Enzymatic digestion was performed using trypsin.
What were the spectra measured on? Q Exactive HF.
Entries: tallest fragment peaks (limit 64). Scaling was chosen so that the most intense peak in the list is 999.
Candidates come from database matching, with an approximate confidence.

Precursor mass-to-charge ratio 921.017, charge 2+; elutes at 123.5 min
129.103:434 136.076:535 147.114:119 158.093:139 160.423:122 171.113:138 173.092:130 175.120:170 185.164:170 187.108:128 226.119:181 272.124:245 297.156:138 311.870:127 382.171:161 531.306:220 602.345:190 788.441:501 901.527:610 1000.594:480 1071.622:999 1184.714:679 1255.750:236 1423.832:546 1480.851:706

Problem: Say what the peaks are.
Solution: 531.31 y4, 602.35 y5, 788.44 y7, 901.53 y8, 1000.59 y9, 1071.62 y10, 1184.71 y11, 1255.75 y12, 1423.83 b16, 1480.85 b17, 272.12 b3-H2O, 171.11 internal-AV, 173.09 internal-TA, 187.11 internal-SV, 226.12 internal-AGP, 297.16 internal-AGPA

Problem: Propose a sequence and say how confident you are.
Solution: TSTAGPAAIAVLSVALGRW
Est. probability: 99%
Also possible: n/a

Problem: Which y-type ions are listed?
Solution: y4, y5, y7, y8, y9, y10, y11 and y12.

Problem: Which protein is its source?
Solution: 16S rRNA (Uracil(1498)-N(3))-methyltransferase (NMQ05_07870, A0ACD4BAR1, Microbacterium maritypicum), residues 224 to 242 (not unique: other genes encoding it, 3).